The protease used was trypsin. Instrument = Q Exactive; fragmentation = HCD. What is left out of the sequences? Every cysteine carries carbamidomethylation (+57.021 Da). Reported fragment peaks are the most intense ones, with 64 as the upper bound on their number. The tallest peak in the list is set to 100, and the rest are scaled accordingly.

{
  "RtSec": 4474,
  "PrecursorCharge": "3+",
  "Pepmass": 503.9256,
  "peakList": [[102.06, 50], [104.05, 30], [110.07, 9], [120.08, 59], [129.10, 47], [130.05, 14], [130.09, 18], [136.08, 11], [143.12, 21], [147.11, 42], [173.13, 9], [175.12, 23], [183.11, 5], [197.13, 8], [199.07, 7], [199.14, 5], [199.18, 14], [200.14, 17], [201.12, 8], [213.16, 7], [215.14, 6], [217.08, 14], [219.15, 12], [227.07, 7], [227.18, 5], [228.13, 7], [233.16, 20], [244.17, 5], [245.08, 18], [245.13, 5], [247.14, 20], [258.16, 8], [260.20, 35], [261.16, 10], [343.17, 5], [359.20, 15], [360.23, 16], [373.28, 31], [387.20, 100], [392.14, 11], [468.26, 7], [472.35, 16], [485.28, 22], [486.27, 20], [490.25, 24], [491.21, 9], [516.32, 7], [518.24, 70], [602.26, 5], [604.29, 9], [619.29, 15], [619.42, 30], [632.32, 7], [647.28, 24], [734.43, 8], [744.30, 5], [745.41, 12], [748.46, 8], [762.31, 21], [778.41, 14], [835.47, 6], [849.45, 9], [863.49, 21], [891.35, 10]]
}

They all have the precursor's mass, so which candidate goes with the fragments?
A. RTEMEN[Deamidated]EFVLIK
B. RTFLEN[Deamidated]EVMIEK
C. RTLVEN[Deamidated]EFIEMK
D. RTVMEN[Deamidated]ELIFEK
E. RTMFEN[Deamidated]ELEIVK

A, which is RTEMEN[Deamidated]EFVLIK. How many b and y ions does each candidate match? 13 for A, 2 for B, 2 for C, 2 for D and 2 for E.

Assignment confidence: 0.99
Matched peaks:
102.06	imm(E)
104.05	imm(M)
120.08	imm(F)
129.10	y1-18
130.09	y1-17
147.11	y1
199.18	int LI-28
213.16	int VL
217.08	int EN[Deamidated]-28
219.15	int FV-28
227.07	int EN[Deamidated]-18
227.18	int LI
245.08	int EN[Deamidated]
247.14	int FV
258.16	b2
260.20	y2
359.20	a3
360.23	int FVL
373.28	y3
387.20	b3
392.14	int N[Deamidated]EF
472.35	y4
490.25	a4
518.24	b4
619.29	a5
619.42	y5
647.28	b5
744.30	b6-18
748.46	y6
762.31	b6
863.49	y7
891.35	b7